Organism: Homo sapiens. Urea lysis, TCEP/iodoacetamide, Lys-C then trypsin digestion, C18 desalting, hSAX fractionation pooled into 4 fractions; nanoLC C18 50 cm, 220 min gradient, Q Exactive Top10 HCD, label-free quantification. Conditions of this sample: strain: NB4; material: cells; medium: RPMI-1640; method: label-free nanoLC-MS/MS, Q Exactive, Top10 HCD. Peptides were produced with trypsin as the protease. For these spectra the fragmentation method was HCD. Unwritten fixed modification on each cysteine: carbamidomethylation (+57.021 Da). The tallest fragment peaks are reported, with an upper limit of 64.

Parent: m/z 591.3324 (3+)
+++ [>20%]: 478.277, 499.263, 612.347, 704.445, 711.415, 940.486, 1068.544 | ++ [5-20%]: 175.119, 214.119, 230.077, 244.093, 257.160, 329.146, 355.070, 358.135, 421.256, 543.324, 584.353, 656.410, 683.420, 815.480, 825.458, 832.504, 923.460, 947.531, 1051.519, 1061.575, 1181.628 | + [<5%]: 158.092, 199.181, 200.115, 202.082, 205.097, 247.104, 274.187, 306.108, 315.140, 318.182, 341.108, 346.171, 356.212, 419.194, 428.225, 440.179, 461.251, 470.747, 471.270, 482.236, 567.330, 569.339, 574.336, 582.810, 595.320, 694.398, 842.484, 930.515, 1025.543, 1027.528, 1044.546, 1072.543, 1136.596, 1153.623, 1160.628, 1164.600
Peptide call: [+43.0058]-RDLALVNDQLLGFVR
How sure: 99%
Next best: none close
Elemental formula: C78H130N24O23; Calculated monoisotopic mass: 1770.9741 Da; Mass error: +0.7 ppm; Explained intensity: 90%; Cleavages seen: 14 of 14; Source protein: Sister chromatid cohesion protein PDS5 homolog A (PDS5A, Q29RF7); Measured neutral mass: 1770.975 Da; Residues whose order the peaks leave open: none
Peak identities:
m/z 175.119: y1
m/z 274.187: y2
m/z 421.256: y3
m/z 478.277: y4
m/z 704.445: y6
m/z 832.504: y7
m/z 947.531: y8
m/z 1061.575: y9
m/z 200.115: b1
m/z 315.140: b2
m/z 428.225: b3
m/z 499.263: b4
m/z 612.347: b5
m/z 711.415: b6
m/z 356.212: b6 2+
m/z 825.458: b7
m/z 940.486: b8
m/z 470.747: b8 2+
m/z 1068.544: b9
m/z 1181.628: b10
m/z 158.092: y1-NH3
m/z 257.160: y2-NH3
m/z 461.251: y4-NH3
m/z 574.336: y5-NH3
m/z 815.480: y7-NH3
m/z 1044.546: y9-NH3
m/z 482.236: b4-NH3
m/z 595.320: b5-NH3
m/z 923.460: b8-NH3
m/z 1051.519: b9-NH3
m/z 1164.600: b10-NH3
m/z 582.810: b10-NH3 2+
m/z 471.270: a4
m/z 584.353: a5
m/z 683.420: a6
m/z 202.082: int ND-CO
m/z 205.097: int GF
m/z 214.119: int VN
m/z 230.077: int ND
m/z 244.093: int DQ
m/z 318.182: int LGF
m/z 329.146: int VND
m/z 358.135: int NDQ